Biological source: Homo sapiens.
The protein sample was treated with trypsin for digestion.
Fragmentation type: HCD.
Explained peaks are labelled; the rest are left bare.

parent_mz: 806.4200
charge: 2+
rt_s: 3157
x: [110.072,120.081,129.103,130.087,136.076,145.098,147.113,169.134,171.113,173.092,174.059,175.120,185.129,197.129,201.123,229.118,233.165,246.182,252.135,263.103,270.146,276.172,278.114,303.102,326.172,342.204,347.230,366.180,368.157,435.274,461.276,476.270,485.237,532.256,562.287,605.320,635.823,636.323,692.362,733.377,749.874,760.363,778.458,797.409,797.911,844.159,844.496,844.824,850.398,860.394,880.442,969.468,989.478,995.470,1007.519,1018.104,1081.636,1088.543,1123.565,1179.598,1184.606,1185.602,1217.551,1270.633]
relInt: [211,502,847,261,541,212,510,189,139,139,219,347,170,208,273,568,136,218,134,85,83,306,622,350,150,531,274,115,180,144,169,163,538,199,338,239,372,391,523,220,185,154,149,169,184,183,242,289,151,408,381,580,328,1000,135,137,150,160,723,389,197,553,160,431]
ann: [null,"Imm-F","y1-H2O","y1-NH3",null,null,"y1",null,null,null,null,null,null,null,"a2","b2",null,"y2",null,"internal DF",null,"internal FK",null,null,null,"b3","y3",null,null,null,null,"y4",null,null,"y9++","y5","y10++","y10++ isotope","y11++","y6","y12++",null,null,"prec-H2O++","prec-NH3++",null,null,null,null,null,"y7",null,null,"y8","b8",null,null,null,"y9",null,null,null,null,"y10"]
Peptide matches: {"LDIFKDFQEETVK": "99%"}
Mods: none | Chemical formula: C74H114N16O24 | Precursor mass error: +3.9 ppm | Explained intensity: 51% | Cleavages seen: 12 of 12 | From protein: La-related protein 1 (LARP1, Q6PKG0) | Position in protein: 968-980